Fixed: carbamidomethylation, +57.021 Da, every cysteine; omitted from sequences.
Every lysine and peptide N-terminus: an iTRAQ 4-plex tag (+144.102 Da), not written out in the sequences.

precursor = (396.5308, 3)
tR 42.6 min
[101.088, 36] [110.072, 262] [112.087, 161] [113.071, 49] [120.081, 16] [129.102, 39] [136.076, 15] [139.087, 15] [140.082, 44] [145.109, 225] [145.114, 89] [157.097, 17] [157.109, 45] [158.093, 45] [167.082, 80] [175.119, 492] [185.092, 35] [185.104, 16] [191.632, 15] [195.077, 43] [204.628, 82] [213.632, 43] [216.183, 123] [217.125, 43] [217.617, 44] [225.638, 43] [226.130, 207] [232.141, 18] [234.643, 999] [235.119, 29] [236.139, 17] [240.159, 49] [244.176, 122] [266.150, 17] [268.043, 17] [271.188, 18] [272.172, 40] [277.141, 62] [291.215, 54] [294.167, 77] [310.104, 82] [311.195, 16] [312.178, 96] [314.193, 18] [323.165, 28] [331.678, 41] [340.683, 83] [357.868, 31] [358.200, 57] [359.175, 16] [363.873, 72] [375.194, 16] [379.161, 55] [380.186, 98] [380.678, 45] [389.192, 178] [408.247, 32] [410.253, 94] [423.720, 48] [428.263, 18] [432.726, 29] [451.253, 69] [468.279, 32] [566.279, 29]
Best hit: VPS(ph)PDHRR
P(correct): 99%
Share of listed intensity explained: 64%; Cleavages seen: 4 of 7; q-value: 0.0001; Protein match: Pre-mRNA-splicing factor 38A (Prpf38a, Q4FK66); Taxon: Mus musculus; Measured neutral mass: 1186.571 Da; Stretches of unproven order: P2-S3, P4-D5, H6-R7
Peak assignments:
234.64	y3^2+
175.12	y1
110.07	immonium H
145.11	tag ion
226.13	y3-17^2+
112.09	immonium R-17
216.18	a1
244.18	b1
410.25	b3-98
340.68	y5^2+
294.17	internal HR
363.87	precursor-98^3+
451.25	y3-17
423.72	y7-98^2+
157.11	y1-18
158.09	y1-17
331.68	y5-18^2+
468.28	y3
566.28	y4-17
314.19	y2-17
375.19	y6-98^2+

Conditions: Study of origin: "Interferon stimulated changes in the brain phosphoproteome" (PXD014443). The sample under study is from Mus musculus. Sample conditions: material: primary astrocytes; extract: singly phosphorylated peptides; fraction: 2. The protease here was trypsin. The mass spectrometer was Q Exactive.